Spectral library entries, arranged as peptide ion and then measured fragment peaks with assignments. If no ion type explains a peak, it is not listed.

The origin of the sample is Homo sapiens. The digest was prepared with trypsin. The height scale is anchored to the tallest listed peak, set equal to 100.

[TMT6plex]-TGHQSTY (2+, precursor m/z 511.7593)
101.072 62 imm Q
110.072 43 imm H
136.076 10 imm Y
171.076 7 internal ST-H2O
182.081 23 y1
189.086 7 internal ST
230.170 36 tag ion
283.129 7 y2
327.182 8 b4²⁺
331.217 8 b1
361.691 6 b5-H2O²⁺
388.239 72 b2
497.305 66 a3
525.299 100 b3
Confidence in the match: 98%

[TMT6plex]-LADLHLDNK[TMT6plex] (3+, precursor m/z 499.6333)
110.072 100 imm H
223.155 7 internal LH-CO
230.170 25 tag ion
251.150 11 internal LH
315.259 3 a1
343.254 6 b1
364.235 1 internal LHL
366.176 1 internal DLH
376.276 8 y1
386.297 1 a2
390.233 2 b5²⁺
414.292 6 b2
428.248 2 y5²⁺
473.291 3 y2-NH3
490.319 23 y2
504.289 1 b7²⁺
529.319 84 b3
587.336 1 y3-H2O
588.318 2 y3-NH3
605.346 23 y3
614.407 4 a4
642.402 39 b4
718.430 19 y4
751.464 2 a5
779.464 2 b5
855.484 1 y5
Confidence in the match: 99%

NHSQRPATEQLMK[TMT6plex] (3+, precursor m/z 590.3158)
101.071 14 imm Q
102.055 8 imm E
104.053 5 imm M
110.071 100 imm H
216.097 4 internal SQ
224.114 11 a2
230.170 54 tag ion
235.082 84 b2-NH3
252.109 58 b2
322.112 3 b3-NH3
372.198 12 internal SQR
376.276 70 y1
507.316 78 y2
620.402 45 y3
731.432 10 y4-NH3
748.461 13 y4
877.502 4 y5
1004.461 4 b9-NH3
1021.493 4 b9
1146.635 9 y8
1517.828 11 y11
Confidence in the match: 99%

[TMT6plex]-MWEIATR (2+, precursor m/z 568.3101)
102.055 4 imm E
112.087 25 imm R-NH3
158.092 29 y1-NH3
175.119 81 y1
230.170 100 tag ion
259.140 22 y2-NH3
276.169 6 y2
316.130 23 internal WE
330.177 5 y3-NH3
333.217 18 a1
347.206 4 y3
361.210 33 b1
460.289 30 y4
519.293 5 a2
547.289 9 b2
648.337 14 a3
676.332 90 b3
775.407 27 y6
789.417 44 b4
860.456 19 b5
Confidence in the match: 99%

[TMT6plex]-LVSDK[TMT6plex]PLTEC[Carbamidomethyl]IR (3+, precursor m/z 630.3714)
133.043 6 imm C(cam)
158.092 8 y1-NH3
175.119 46 y1
230.170 100 tag ion
288.203 5 y2
315.259 20 a1
343.254 36 b1
442.322 12 b2
448.230 9 y3
644.381 27 b4
888.457 14 y7
1001.641 5 b5
1245.709 9 y8
Confidence in the match: 99%